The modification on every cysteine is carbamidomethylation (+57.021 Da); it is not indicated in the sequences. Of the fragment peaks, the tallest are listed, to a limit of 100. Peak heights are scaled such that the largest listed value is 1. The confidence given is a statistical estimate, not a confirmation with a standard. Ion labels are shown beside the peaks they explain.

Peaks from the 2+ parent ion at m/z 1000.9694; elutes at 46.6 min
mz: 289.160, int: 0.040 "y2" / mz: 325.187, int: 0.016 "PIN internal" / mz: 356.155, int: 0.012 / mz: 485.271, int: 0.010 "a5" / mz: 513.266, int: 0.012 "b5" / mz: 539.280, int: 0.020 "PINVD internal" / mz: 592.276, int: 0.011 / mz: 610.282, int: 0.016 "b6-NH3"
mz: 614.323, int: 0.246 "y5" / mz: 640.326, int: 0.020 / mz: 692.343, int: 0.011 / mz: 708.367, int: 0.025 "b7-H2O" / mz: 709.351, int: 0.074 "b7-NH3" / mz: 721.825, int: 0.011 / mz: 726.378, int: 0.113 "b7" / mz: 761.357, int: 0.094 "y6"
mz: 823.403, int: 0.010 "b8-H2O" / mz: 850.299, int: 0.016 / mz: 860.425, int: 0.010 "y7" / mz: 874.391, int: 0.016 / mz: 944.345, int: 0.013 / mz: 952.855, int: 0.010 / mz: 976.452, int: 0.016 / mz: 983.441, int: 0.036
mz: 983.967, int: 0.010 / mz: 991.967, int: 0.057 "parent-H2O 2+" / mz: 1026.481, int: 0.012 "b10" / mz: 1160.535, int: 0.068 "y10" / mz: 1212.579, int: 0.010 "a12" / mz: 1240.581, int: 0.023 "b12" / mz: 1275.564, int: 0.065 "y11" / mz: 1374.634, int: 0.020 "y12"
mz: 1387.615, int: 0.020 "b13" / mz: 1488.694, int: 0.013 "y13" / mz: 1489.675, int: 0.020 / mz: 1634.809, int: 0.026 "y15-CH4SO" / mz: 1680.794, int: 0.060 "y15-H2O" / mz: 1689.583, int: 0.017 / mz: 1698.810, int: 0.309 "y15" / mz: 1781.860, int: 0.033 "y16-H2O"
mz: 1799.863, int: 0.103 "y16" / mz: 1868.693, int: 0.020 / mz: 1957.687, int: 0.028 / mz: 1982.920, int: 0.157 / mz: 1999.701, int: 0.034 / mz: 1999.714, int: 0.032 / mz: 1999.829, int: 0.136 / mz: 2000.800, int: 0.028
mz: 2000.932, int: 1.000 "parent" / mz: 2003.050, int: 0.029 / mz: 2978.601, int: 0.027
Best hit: SNTPINVDGQDVM[Oxidation]PEVNR
Confidence: 99%
Mass error: -1.3 ppm
Bond coverage: 11 of 17
Observed mass: 1999.924 Da
Stretches of unproven order: S1-N2, P4-I5, G9-Q10, P14-V16, N17-R18

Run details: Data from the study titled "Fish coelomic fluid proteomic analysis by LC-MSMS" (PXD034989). The proteins underwent trypsin digestion. The measurements were made on timsTOF Pro.